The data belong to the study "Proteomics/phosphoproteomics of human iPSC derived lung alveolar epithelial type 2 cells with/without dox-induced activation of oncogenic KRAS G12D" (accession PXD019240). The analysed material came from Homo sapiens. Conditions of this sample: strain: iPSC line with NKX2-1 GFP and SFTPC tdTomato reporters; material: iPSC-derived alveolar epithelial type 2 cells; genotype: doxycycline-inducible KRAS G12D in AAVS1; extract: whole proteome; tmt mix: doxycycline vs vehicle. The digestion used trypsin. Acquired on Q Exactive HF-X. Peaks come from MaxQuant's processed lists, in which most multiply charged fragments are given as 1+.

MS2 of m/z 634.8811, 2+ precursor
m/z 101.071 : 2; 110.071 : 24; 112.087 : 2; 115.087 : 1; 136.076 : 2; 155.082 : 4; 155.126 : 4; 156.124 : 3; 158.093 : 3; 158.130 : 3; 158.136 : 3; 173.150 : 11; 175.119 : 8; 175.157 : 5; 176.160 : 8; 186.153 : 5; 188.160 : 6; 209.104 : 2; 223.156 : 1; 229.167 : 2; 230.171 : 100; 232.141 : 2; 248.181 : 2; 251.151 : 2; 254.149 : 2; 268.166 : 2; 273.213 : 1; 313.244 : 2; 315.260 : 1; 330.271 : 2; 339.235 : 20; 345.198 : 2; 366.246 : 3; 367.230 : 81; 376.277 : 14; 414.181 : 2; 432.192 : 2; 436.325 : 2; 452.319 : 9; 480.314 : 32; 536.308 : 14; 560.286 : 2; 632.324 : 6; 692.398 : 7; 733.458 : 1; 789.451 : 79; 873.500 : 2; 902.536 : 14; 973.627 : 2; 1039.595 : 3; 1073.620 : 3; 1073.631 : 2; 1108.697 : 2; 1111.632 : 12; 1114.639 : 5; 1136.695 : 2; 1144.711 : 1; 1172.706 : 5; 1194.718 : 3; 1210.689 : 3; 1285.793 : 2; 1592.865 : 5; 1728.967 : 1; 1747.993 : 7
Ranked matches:
1) [TMT6plex]-HLPGVC[Carbamidomethyl]K[TMT6plex] [95%]
Elemental formula: C51[13C]8H99N13[15N]2O13S
Calculated mass: 1267.7477 Da
Mass error: -0.0 ppm
Matched intensity: 72%
Bond coverage: 5 of 6
From protein: Serine/threonine-protein phosphatase PGAM5, mitochondrial (PGAM5, Q96HS1)
Location: 163-169
Taxon: Homo sapiens
Neutral mass: 1267.748 Da
Residues whose order the peaks leave open: G4-V5
Identified fragments: imm. H = 110.071, internal-PG = 155.082, cleaved tag = 230.171, internal-PGV = 254.149, internal-LPG = 268.166, a1 = 339.235, b1 = 367.230, y1 = 376.277, internal-PGVC[Carbamidomethyl] = 414.181, a2 = 452.319, b2 = 480.314, y2 = 536.308, y4 = 692.398, b5 = 733.458, y5 = 789.451, y6 = 902.536